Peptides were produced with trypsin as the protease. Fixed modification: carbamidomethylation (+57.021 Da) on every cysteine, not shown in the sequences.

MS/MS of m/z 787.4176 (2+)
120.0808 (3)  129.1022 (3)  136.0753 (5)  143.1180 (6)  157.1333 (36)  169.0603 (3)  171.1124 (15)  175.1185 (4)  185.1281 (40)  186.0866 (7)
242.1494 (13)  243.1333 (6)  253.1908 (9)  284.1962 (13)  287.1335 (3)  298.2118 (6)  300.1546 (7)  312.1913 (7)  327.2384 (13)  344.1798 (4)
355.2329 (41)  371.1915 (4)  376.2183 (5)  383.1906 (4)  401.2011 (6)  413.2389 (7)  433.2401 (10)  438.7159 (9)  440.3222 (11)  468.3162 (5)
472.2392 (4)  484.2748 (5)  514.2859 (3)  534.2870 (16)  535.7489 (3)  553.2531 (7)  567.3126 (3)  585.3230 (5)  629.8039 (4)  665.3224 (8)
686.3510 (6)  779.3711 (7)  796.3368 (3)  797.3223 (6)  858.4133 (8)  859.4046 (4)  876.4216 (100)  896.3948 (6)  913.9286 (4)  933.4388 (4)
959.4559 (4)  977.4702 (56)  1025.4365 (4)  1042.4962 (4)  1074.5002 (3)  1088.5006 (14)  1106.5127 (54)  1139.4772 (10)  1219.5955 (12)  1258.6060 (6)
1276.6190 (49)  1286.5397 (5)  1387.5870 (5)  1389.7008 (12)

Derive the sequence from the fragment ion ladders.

Precursor (2+) at m/z 787.4176: neutral mass 1572.821 Da.

y series read C-terminus first; origin at water plus a proton (19.018):
y? 376.2183: +357.2005 = a gap, not read here
y? 433.2401: +57.0218 = G
y? 534.2870: +101.0469 = T
y? 665.3224: +131.0354 = M
y? 779.3711: +114.0487 = N
y? 876.4216: +97.0505 = P
y? 977.4702: +101.0486 = T
y? 1106.5127: +129.0425 = E
y? 1219.5955: +113.0828 = L/I
y? 1276.6190: +57.0235 = G
y? 1389.7008: +113.0818 = L/I
Final y -> MH+: 184.13 = possibly A + L/I (order not shown)

b fragments, read from the N-terminus, starting with one proton (1.007):
b2 185.1281: +184.1208 = possibly A + L/I (order not shown)
b3 298.2118: +113.0837 = L/I
b4 355.2329: +57.0211 = G
b5 468.3162: +113.0833 = L/I

Together the steps give [184.1208 Da]LGLETPNMTG[357.2005 Da], with each open stretch written as its mass. Read L as L or I.

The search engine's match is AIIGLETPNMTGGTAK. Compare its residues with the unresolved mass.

AI accounts for the 184.1208 gap (calc. 184.121).
GTAK accounts for the 357.2005 gap (calc. 357.201).
Peptide mass: 1572.818 Da (calculated).

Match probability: 99%
Interpreted peaks:
129.1022,y1-H2O
143.1180,int(IG-CO)
157.1333,a2
171.1124,int(IG)
185.1281,b2
243.1333,int(LE)
284.1962,int(IIG)
287.1335,int(GGTA)
298.2118,b3
300.1546,int(GLE)
327.2384,a4
344.1798,int(LET)
355.2329,b4
376.2183,y4
401.2011,int(GLET)
413.2389,int(IGLE)
433.2401,y5
438.7159,y9 2+
440.3222,a5
468.3162,b5
534.2870,y6
629.8039,y13-H2O 2+
665.3224,y7
686.3510,y14-H2O 2+
779.3711,y8
858.4133,y9-H2O
876.4216,y9
959.4559,y10-H2O
977.4702,y10
1088.5006,y11-H2O
1106.5127,y11
1219.5955,y12
1258.6060,y13-H2O
1276.6190,y13
1389.7008,y14